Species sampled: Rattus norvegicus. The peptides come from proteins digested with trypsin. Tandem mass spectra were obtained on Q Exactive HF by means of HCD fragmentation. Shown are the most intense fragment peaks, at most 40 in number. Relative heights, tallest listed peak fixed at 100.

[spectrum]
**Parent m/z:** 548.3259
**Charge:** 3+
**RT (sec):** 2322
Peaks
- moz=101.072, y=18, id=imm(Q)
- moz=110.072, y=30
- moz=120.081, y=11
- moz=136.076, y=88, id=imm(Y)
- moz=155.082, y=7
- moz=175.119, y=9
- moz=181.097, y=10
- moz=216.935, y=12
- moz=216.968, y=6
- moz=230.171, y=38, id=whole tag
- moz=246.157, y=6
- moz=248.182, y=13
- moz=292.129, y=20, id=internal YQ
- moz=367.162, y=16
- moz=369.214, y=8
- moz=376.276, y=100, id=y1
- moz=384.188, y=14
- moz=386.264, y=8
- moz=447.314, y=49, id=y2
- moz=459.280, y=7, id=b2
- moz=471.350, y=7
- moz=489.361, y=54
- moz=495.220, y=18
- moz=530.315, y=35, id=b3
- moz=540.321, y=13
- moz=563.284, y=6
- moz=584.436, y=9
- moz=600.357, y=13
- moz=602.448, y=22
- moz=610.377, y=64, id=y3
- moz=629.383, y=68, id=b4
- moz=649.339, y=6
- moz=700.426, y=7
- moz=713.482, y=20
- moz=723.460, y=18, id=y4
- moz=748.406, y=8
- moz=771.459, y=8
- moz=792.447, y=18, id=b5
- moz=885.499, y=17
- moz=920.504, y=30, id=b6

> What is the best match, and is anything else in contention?
[TMT6plex]-TQAVYQIYAK[TMT6plex]
Estimated confidence: confident, 99%

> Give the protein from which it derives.
Dpy-19 like C-mannosyltransferase 3 (Dpy19l3, D4A9G5), residues 609 to 618.